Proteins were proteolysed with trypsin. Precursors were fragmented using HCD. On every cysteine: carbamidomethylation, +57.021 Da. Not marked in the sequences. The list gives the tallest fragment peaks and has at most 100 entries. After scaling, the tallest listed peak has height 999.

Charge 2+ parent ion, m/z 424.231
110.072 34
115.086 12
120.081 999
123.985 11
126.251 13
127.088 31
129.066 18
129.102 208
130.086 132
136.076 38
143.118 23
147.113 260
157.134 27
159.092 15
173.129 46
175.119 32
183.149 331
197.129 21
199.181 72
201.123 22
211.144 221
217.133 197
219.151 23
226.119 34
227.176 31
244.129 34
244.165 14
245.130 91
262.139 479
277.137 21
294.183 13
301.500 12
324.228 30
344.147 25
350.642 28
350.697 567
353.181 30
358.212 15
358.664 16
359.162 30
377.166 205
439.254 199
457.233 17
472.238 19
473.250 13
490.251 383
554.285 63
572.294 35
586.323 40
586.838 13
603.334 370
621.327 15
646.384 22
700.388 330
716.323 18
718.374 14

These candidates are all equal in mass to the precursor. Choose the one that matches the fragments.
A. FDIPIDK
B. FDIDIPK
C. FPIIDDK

C, i.e. FPIIDDK.

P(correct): 99%
Identified fragments:
mz,ion
120.081,imm(F)
129.102,y1-H2O
130.086,y1-NH3
147.113,y1
183.149,int. PI-CO
199.181,int. II-CO
211.144,int. PI
217.133,a2
227.176,int. II
244.129,y2-H2O
245.130,b2
262.139,y2
324.228,int. PII
344.147,int. IDD
350.697,y6++
358.212,b3
377.166,y3
439.254,int. PIID
472.238,y4-H2O
490.251,y4
554.285,int. PIIDD
586.323,b5
603.334,y5
700.388,y6